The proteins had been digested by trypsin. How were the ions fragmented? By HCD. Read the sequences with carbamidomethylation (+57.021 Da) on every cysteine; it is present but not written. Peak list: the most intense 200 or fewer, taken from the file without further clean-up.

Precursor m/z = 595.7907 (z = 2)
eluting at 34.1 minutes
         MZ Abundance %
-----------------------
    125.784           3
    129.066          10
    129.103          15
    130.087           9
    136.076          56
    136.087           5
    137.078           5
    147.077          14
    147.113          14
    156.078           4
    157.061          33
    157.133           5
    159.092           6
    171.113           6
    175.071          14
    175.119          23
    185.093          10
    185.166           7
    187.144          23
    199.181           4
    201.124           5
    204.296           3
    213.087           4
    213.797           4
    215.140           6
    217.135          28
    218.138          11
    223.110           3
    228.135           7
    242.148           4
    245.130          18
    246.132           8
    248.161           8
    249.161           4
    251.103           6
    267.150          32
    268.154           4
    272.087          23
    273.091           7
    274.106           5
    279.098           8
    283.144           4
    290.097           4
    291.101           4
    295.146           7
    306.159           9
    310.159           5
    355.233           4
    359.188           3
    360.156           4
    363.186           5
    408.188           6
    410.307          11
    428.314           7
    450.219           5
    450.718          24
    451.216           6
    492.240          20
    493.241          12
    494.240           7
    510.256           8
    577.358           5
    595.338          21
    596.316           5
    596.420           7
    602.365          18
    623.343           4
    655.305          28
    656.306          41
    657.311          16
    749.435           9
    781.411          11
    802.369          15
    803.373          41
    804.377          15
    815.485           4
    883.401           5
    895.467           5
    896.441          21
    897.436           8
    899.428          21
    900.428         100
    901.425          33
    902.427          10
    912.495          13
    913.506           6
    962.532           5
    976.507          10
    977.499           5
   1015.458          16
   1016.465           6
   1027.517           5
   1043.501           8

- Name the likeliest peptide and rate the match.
  FFDGTLFDTK
Match probability: 99%

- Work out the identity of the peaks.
  129.103: y1-H2O; 130.087: y1-NH3; 147.113: y1; 248.161: y2; 267.150: a2; 268.154: a2 isotope; 295.146: b2; 363.186: y3; 492.240: y4-H2O; 493.241: y4-H2O isotope; 494.240: y4-H2O 2nd isotope; 510.256: y4; 623.343: y5; 781.411: y7; 896.441: y8; 1043.501: y9
Likely also present: SSDPFYWMR/2 at m/z 594.76, with 175.071: b2; 175.119: y1; 290.097: b3; 306.159: y2; 655.305: y4; 802.369: y5; 899.428: y6